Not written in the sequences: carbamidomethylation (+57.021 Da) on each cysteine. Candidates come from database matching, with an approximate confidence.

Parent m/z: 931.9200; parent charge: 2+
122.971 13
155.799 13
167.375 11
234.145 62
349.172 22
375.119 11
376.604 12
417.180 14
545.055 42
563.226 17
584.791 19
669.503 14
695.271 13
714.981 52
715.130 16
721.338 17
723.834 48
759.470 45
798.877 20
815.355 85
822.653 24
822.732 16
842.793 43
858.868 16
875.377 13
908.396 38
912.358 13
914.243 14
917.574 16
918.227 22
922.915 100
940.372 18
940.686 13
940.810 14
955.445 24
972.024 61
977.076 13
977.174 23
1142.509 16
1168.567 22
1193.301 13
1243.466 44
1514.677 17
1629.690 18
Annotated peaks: 234.145 is y2 | 349.172 is y3 | 721.338 is y7 | 955.445 is y9 | 1168.567 is y11 | 584.791 is y11(2+) | 723.834 is y13(2+) | 875.377 is y16(2+) | 417.180 is b4 | 695.271 is b6 | 908.396 is b8 | 1142.509 is b10 | 1514.677 is b14 | 1629.690 is b15 | 815.355 is b15(2+) | 858.868 is b16(2+) | 922.915 is p-H2O(2+)
Proposed sequence: LGMDYDGRPHSGLDDSK
Certainty: secure, 99%
Alternatives: none in contention
Intensity explained: 47%; Cleavages seen: 8 of 16; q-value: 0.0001; Protein match: 3'-5' exoribonuclease 1 (Eri1, Q7TMF2)

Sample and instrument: The sample comes from Mus musculus. Sample conditions: strain: mHippoE-2; material: hippocampal cell line lysate; extract: RNA pulldown, streptavidin-agarose, biotin elution. enzyme=trypsin. What were the spectra measured on? Q Exactive HF.